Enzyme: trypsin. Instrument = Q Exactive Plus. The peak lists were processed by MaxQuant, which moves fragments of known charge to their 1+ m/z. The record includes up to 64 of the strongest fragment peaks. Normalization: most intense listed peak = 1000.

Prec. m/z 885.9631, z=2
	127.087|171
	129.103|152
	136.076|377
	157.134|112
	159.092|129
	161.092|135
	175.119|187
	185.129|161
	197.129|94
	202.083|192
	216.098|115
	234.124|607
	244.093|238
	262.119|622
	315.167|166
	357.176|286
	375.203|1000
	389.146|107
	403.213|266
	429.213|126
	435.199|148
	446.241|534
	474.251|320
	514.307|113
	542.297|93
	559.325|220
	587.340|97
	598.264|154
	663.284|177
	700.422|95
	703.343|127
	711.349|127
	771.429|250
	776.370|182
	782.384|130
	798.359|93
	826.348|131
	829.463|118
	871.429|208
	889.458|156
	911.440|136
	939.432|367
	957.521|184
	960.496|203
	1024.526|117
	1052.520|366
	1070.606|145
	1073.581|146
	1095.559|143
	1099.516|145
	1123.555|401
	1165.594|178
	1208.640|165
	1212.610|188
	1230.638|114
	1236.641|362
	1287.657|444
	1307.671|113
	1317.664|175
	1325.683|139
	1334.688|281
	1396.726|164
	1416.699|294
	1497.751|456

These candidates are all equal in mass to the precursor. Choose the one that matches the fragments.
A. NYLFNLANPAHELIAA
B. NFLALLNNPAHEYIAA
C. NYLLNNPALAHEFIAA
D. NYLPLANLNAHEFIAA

NFLALLNNPAHEYIAA, choice B. The number of matched b and y ions is 2 for A, 13 for B, 2 for C and 3 for D.

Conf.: 99%
Fragment assignments: 161.092 y2, 703.343 y6, 871.429 y8, 1099.516 y10, 1212.610 y11, 1325.683 y12, 1396.726 y13, 262.119 b2, 375.203 b3, 446.241 b4, 559.325 b5, 1334.688 b12, 1497.751 b13, 1307.671 y12-H2O, 429.213 b4-NH3, 542.297 b5-NH3, 1317.664 b12-NH3, 234.124 a2, 157.134 int LA-CO, 185.129 int LA, 435.199 int PAHE, 598.264 int PAHEY, 711.349 int PAHEYI, 136.076 immonium Y